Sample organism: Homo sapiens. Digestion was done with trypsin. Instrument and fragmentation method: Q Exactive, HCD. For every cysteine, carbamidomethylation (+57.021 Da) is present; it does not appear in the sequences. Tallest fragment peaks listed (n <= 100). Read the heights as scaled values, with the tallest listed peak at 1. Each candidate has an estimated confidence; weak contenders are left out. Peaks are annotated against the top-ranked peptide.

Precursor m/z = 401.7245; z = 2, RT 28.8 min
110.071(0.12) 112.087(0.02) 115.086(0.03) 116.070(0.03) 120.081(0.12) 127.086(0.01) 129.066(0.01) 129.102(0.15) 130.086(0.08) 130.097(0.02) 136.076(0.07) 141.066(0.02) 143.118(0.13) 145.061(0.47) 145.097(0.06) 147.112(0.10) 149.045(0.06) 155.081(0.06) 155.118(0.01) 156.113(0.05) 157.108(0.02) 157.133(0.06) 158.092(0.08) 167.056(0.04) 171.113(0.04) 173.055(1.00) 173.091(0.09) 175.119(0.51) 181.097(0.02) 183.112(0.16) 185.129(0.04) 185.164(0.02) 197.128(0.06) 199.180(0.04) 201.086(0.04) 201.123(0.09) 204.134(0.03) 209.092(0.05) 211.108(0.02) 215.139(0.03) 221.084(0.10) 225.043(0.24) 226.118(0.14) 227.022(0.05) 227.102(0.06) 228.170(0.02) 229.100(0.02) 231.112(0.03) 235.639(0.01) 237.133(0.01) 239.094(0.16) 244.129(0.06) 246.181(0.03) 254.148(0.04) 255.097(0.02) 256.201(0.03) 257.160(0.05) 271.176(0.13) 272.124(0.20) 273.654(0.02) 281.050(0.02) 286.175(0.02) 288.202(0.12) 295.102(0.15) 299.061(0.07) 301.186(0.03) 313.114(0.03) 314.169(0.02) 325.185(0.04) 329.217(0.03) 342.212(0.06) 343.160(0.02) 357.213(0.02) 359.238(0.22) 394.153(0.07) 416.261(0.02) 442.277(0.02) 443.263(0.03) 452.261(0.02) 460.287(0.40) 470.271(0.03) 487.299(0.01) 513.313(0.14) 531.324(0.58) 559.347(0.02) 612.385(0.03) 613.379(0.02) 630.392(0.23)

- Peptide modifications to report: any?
  Yes, carbamylation on the N-terminus.

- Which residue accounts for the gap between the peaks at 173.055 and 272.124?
  The difference is 99.069, which corresponds to valine (V), residue mass 99.068.

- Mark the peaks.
  112.087 [immonium R-NH3]; 143.118 [int VA-CO]; 145.061 [a1]; 145.097 [int AT-CO]; 155.081 [int AT-H2O]; 157.108 [y1-H2O]; 157.133 [int AI-CO]; 158.092 [y1-NH3]; 171.113 [int VA]; 173.055 [b1]; 173.091 [int AT]; 175.119 [y1]; 185.129 [int AI]; 244.129 [a2]; 257.160 [y5-H2O++]; 271.176 [y2-NH3]; 272.124 [b2]; 286.175 [int TAI]; 288.202 [y2]; 342.212 [y3-NH3]; 343.160 [b3]; 357.213 [int ATAI]; 359.238 [y3]; 442.277 [y4-H2O]; 443.263 [y4-NH3]; 460.287 [y4]; 513.313 [y5-H2O]; 531.324 [y5]; 612.385 [y6-H2O]; 630.392 [y6]

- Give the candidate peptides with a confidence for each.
  [Carbamyl]-EVATAIR, 90%

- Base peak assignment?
  m/z 173.055 is labelled b1, which refers to the first residue (E), charge 1+.

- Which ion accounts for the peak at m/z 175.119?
  Peak at m/z 175.119, assigned y1: the last residue (R), charge 1+.

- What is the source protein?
  Small ribosomal subunit protein uS5 (RPS2, P15880), residues 146 to 152.

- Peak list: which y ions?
  y1, y2, y3, y4, y5 and y6.